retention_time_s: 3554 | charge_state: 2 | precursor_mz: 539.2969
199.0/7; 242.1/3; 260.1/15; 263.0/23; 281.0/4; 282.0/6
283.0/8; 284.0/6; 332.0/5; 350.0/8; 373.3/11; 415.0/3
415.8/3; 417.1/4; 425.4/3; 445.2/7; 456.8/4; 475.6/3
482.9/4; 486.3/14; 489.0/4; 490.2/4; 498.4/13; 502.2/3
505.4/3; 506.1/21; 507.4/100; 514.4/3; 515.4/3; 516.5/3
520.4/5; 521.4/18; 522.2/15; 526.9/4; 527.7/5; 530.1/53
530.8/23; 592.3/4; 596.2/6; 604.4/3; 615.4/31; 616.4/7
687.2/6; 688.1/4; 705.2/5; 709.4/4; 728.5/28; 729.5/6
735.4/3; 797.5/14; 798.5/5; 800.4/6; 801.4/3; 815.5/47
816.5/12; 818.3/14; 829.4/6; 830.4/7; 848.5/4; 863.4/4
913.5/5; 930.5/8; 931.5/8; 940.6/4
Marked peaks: 242.1 [y2-H2O], 260.1 [y2], 263.0 [b2], 332.0 [b3-H2O], 350.0 [b3], 373.3 [y3], 445.2 [b4-H2O], 486.3 [y4], 530.1 [precursor-H2O 2+], 592.3 [b5], 615.4 [y5], 616.4 [y5 isotope], 687.2 [b6-H2O], 705.2 [b6], 728.5 [y6], 729.5 [y6 isotope], 797.5 [y7-H2O], 800.4 [b7-H2O], 801.4 [b7-H2O isotope], 815.5 [y7], 816.5 [y7 isotope], 818.3 [b7], 930.5 [y8], 931.5 [b8]
Candidate: M[Oxidation]DSLELILK (very strong, 99%)
Monoisotopic mass: 1076.5787 Da; Share of listed intensity explained: 50%; Bonds covered: 8 of 8; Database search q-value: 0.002; Measured neutral mass: 1076.579 Da; Stretches of unproven order: none

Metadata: Protein cleavage by trypsin. Setup: LTQ Orbitrap Velos, CID. Fragments were measured at unit resolution, so match them within 0.5 m/z.